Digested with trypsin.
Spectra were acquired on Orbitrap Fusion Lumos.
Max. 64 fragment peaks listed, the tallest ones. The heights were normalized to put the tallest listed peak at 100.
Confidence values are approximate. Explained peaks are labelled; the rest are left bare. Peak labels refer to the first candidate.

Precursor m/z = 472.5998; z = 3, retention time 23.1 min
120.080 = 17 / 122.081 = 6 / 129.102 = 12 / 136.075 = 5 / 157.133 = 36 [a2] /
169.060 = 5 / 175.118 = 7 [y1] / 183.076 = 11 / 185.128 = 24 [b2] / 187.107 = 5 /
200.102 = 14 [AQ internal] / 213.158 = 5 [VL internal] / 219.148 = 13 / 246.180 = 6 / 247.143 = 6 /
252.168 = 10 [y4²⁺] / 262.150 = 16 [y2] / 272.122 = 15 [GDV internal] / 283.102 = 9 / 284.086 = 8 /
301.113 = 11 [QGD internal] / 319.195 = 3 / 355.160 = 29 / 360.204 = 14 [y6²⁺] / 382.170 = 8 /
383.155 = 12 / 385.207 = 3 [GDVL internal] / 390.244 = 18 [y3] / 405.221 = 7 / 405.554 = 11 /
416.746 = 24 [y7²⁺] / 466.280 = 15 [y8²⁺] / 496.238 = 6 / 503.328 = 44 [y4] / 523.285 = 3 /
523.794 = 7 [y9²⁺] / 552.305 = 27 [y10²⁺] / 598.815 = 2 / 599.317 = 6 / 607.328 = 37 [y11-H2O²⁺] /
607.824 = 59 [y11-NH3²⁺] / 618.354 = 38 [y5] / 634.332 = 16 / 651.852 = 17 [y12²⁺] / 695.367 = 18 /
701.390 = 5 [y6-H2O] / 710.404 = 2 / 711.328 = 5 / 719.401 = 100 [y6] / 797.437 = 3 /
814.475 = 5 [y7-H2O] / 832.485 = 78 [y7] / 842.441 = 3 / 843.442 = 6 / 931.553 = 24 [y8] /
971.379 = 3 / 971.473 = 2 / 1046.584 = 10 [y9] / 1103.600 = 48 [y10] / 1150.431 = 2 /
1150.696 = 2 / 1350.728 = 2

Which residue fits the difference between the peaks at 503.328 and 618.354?
The observed gap, 115.026, agrees with the residue mass of aspartate (D), 115.027.

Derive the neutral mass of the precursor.
That works out to 1414.778 Da: (m/z − 1.00728) × 3.

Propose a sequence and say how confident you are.
IAQGDVLTDLKSR
Probability: 99%

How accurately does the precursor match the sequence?
Against the calculated m/z of 472.5999, the error is -0.3 ppm.